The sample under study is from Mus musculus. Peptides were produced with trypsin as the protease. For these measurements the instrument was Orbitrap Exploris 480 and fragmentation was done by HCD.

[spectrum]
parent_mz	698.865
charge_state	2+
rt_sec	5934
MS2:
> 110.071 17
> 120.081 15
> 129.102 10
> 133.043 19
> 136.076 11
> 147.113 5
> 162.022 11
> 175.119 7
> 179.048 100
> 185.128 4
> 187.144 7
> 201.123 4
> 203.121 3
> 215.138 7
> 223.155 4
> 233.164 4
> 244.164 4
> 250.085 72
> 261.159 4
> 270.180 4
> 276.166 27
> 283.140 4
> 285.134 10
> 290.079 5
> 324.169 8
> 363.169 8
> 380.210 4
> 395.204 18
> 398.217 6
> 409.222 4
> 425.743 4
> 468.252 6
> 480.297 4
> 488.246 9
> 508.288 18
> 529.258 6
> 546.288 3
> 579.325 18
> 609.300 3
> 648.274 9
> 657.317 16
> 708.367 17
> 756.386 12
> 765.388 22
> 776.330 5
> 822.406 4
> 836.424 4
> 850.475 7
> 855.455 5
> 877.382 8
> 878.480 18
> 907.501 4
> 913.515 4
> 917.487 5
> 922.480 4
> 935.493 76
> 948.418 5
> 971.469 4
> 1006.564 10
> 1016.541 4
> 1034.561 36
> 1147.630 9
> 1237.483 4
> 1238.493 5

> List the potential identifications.
* VSHALAEGLGVIAC(+57.02) (confidence 99%)

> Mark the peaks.
179.048 [y1+], 250.085 [y2+], 363.169 [y3+], 324.169 [b3+], 395.204 [b4+], 508.288 [b5+], 579.325 [b6+], 708.367 [b7+], 765.388 [b8+], 878.480 [b9+], 935.493 [b10+], 468.252 [b10++], 1034.561 [b11+], 917.487 [b10-H2O+], 850.475 [a9+], 907.501 [a10+], 1006.564 [a11+], 185.128 [AL internal], 270.180 [LGV internal], 409.222 [SHAL internal], 110.071 [imm. H], 133.043 [imm. C(cam)]

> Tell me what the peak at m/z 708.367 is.
The m/z 708.367 peak is b7+, meaning the first 7 residues (VSHALAE), charge 1+.

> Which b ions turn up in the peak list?
b3, b4, b5, b6, b7, b8, b9, b10 and b11.

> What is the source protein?
Triosephosphate isomerase (Tpi1, P17751), residues 114 to 127.